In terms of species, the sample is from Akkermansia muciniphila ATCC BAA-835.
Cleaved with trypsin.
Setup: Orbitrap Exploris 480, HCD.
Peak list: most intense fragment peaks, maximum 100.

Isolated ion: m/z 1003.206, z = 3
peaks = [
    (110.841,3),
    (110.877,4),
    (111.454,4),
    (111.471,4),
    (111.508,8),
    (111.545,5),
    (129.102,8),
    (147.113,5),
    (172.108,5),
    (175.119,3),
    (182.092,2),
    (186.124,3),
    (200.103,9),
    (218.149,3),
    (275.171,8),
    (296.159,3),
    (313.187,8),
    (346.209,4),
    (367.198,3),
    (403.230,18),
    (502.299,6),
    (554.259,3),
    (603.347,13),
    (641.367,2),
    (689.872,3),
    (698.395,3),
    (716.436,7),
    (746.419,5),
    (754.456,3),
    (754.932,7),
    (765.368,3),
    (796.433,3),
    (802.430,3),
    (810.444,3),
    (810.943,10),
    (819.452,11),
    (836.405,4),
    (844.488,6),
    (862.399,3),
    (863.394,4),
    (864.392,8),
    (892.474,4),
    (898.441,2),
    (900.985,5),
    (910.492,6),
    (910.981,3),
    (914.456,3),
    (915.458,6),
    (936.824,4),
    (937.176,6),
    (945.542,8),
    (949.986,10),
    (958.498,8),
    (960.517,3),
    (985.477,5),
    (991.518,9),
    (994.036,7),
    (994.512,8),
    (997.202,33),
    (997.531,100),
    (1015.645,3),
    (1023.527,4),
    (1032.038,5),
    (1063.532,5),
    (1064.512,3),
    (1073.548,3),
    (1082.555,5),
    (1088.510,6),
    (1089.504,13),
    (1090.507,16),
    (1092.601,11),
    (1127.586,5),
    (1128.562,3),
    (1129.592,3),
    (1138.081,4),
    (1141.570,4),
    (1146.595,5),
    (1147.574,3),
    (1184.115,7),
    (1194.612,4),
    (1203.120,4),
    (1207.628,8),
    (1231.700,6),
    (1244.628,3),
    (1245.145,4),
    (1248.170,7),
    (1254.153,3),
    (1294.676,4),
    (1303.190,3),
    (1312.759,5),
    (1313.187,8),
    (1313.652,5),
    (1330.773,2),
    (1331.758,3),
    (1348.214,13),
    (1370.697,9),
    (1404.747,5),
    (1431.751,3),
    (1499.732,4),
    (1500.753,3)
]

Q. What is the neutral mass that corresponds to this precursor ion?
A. Neutral mass = 3 × (m/z − 1.00728) = 3006.596 Da.

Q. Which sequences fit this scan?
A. QAIAEKLKRENNLEYDFTQITVGAGAK
Estimated confidence: confident
Lower-ranked matches: nothing close

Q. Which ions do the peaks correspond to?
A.
| m/z | ion |
|---|---|
| 129.102 | y(1)-H2O |
| 147.113 | y(1) |
| 172.108 | a(2) |
| 182.092 | b(2)-H2O |
| 200.103 | b(2) |
| 218.149 | y(2) |
| 275.171 | y(3) |
| 296.159 | b(3)-NH3 |
| 313.187 | b(3) |
| 346.209 | y(4) |
| 367.198 | b(4)-NH3 |
| 403.230 | y(5) |
| 502.299 | y(6) |
| 603.347 | y(7) |
| 641.367 | b(6) |
| 689.872 | b(12)-NH3 2+ |
| 698.395 | b(12) 2+ |
| 716.436 | y(8) |
| 746.419 | b(13)-NH3 2+ |
| 754.456 | b(7) |
| 754.932 | b(13) 2+ |
| 810.444 | b(14)-H2O 2+ |
| 810.943 | b(14)-NH3 2+ |
| 819.452 | b(14) 2+ |
| 844.488 | y(9) |
| 892.474 | b(15)-NH3 2+ |
| 900.985 | b(15) 2+ |
| 945.542 | y(10) |
| 949.986 | b(16)-NH3 2+ |
| 958.498 | b(16) 2+ |
| 960.517 | y(26) 3+ |
| 985.477 | y(18) 2+ |
| 997.202 | precursor-H2O 3+ |
| 997.531 | precursor-NH3 3+ |
| 1023.527 | b(17)-NH3 2+ |
| 1032.038 | b(17) 2+ |
| 1063.532 | y(19) 2+ |
| 1073.548 | b(18)-H2O 2+ |
| 1082.555 | b(18) 2+ |
| 1092.601 | y(11) |
| 1127.586 | y(20) 2+ |
| 1138.081 | b(19)-NH3 2+ |
| 1146.595 | b(19) 2+ |
| 1184.115 | y(21) 2+ |
| 1194.612 | b(20)-NH3 2+ |
| 1203.120 | b(20) 2+ |
| 1207.628 | y(12) |
| 1244.628 | b(21)-H2O 2+ |
| 1245.145 | b(21)-NH3 2+ |
| 1248.170 | y(22) 2+ |
| 1294.676 | b(22)-NH3 2+ |
| 1303.190 | b(22) 2+ |
| 1348.214 | y(24) 2+ |
| 1370.697 | y(13) |
| 1404.747 | y(25) 2+ |
| 1431.751 | y(26)-NH3 2+ |
| 1499.732 | y(14) |